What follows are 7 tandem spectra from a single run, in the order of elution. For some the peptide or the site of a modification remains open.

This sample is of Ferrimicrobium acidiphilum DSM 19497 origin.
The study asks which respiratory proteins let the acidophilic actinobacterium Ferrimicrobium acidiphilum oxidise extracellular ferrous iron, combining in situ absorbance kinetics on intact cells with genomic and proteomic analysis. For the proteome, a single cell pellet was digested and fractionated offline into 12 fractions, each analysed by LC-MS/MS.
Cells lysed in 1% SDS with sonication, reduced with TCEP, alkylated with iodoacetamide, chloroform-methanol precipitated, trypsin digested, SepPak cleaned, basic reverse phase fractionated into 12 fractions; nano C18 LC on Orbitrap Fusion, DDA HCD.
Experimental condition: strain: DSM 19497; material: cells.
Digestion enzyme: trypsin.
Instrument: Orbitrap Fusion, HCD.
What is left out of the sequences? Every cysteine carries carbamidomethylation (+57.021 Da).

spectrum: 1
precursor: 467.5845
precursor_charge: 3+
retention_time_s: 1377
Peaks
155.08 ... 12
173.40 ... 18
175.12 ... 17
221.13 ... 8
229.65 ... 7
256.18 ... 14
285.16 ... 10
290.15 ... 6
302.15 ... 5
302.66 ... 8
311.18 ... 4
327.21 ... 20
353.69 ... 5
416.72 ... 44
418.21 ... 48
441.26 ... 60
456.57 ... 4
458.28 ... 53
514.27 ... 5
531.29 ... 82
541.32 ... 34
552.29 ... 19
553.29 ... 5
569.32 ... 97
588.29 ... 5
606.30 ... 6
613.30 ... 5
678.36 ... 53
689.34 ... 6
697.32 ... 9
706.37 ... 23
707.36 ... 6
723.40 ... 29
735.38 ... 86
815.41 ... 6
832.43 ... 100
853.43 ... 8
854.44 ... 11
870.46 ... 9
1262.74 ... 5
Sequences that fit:
  RVANQPGFLQDR (99%)
Elemental formula: C60H97N21O18; Calculated mass: 1399.7320 Da; Bond coverage: 10 of 11; Neutral mass: 1399.732 Da
Peak labels:
y1: 175.12
y2: 290.15
y3: 418.21
y4: 531.29
y5: 678.36
y6: 735.38
y7: 832.43
y7^2: 416.72
b2: 256.18
b3: 327.21
b4: 441.26
b4^2: 221.13
b5: 569.32
b5^2: 285.16
b7: 723.40
b8: 870.46
y4-NH3: 514.27
y7-NH3: 815.41
b5-NH3: 552.29
b7-NH3: 706.37
b7-NH3^2: 353.69
b8-NH3: 853.43
a5: 541.32
int. PG: 155.08

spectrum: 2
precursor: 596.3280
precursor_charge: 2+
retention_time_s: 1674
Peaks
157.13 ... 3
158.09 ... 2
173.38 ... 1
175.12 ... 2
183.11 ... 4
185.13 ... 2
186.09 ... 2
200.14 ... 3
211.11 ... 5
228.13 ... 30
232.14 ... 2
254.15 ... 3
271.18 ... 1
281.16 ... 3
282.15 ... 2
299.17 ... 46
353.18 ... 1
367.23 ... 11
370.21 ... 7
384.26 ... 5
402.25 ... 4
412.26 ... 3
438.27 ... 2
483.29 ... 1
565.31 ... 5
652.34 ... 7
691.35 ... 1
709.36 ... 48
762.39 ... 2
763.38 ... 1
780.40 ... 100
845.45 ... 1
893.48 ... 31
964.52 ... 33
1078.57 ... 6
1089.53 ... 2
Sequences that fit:
  LNAIAGSYGIGR (99%)
Elemental formula: C52H86N16O16; Calculated mass: 1190.6408 Da; Bond coverage: 10 of 11; Neutral mass: 1190.641 Da
Peak labels:
y1: 175.12
y2: 232.14
y4: 402.25
y5: 565.31
y6: 652.34
y7: 709.36
y8: 780.40
y9: 893.48
y10: 964.52
y11: 1078.57
b2: 228.13
b3: 299.17
b4: 412.26
b5: 483.29
y1-NH3: 158.09
y7-H2O: 691.35
y8-H2O: 762.39
b2-NH3: 211.11
b3-H2O: 281.16
b3-NH3: 282.15
a2: 200.14
a3: 271.18
a4: 384.26
int. AI-CO: 157.13
int. AI: 185.13
int. NA: 186.09
int. NAIA: 370.21

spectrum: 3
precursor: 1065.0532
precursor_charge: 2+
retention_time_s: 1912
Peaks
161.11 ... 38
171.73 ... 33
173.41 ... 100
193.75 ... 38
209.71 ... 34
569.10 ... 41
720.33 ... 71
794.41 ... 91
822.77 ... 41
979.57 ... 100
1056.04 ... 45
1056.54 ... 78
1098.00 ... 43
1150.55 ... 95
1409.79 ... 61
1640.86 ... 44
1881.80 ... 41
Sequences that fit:
  VFSRDDSTELPPGVNQLVR (60%)
Neutral mass: 2128.092 Da
Peak labels:
y9: 979.57
y13: 1409.79
b6: 720.33
b10: 1150.55
precursor-H2O^2: 1056.04
precursor-NH3^2: 1056.54

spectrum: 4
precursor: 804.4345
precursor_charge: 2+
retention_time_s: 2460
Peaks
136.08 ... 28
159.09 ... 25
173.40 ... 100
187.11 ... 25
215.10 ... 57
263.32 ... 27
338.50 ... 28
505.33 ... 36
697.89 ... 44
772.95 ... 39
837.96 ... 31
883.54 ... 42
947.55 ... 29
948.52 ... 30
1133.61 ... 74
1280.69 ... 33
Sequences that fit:
  DVIFWM[Oxidation]NLLKANK (90%)
Elemental formula: C75H118N18O19S; Calculated mass: 1606.8541 Da; Bond coverage: 4 of 12; Neutral mass: 1606.854 Da
Peak labels:
y8: 947.55
y9: 1133.61
y10: 1280.69
b2: 215.10
y8-CH4SO: 883.54
a2: 187.11
immonium W: 159.09

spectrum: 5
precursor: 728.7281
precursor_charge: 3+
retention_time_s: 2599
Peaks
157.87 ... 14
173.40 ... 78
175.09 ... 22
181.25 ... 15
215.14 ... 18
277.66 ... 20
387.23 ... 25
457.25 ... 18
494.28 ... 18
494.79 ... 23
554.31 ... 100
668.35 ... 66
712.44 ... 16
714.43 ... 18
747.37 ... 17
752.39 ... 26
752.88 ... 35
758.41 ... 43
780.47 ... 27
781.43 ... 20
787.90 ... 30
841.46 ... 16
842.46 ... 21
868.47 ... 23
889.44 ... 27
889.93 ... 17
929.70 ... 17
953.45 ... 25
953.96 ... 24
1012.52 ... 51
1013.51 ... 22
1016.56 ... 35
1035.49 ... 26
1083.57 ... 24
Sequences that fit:
  ELPTVTTVIFAGSSLNPPQGR (90%)
Elemental formula: C97H158N26O31; Calculated mass: 2183.1586 Da; Bond coverage: 8 of 20; Neutral mass: 2183.162 Da
Peak labels:
y4: 457.25
y5: 554.31
y5^2: 277.66
y6: 668.35
y7: 781.43
y8: 868.47
y10: 1012.52
y11: 1083.57
b8: 841.46
a2: 215.14

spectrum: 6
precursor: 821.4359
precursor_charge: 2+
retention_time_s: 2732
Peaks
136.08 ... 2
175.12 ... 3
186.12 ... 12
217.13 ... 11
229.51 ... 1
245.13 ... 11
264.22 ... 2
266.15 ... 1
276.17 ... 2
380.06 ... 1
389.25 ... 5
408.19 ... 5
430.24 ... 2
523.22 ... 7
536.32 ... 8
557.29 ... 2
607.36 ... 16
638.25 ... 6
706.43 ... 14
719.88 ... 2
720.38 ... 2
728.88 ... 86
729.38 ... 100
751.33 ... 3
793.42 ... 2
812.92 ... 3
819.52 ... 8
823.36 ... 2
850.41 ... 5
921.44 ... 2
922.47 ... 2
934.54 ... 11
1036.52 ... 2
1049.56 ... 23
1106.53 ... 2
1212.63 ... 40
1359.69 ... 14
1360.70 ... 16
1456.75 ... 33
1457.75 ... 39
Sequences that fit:
  GKPFYDDLVAFLTR (99%)
Elemental formula: C78H116N18O21; Calculated mass: 1640.8562 Da; Bond coverage: 12 of 13; Neutral mass: 1640.857 Da
Peak labels:
y1: 175.12
y2: 276.17
y3: 389.25
y4: 536.32
y5: 607.36
y6: 706.43
y7: 819.52
y8: 934.54
y9: 1049.56
y10: 1212.63
y11: 1359.69
y12: 1456.75
y12^2: 728.88
b2: 186.12
b4: 430.24
b7: 823.36
b3-NH3: 266.15
precursor-NH3^2: 812.92
int. PF-CO: 217.13
int. PF: 245.13
int. PFY: 408.19
int. PFYD: 523.22
int. PFYDD: 638.25
int. PFYDDL: 751.33
immonium Y: 136.08
y12^2 M+1: 729.38
y11 M+1: 1360.70
y12 M+1: 1457.75

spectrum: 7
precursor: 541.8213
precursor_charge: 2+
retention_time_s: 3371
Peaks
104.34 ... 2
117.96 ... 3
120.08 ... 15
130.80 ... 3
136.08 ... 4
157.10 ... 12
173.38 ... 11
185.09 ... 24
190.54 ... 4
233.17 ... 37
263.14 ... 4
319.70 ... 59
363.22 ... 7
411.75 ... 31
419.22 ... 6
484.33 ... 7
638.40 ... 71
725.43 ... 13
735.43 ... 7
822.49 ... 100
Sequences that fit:
  FIPSPGPIVR (90%)
Elemental formula: C52H83N13O12; Calculated mass: 1081.6284 Da; Bond coverage: 4 of 9; Neutral mass: 1081.628 Da
Peak labels:
y4: 484.33
y6: 638.40
y6^2: 319.70
y7: 725.43
y7^2: 363.22
y8: 822.49
y8^2: 411.75
a2: 233.17
int. PS-CO: 157.10
int. PS: 185.09
immonium F: 120.08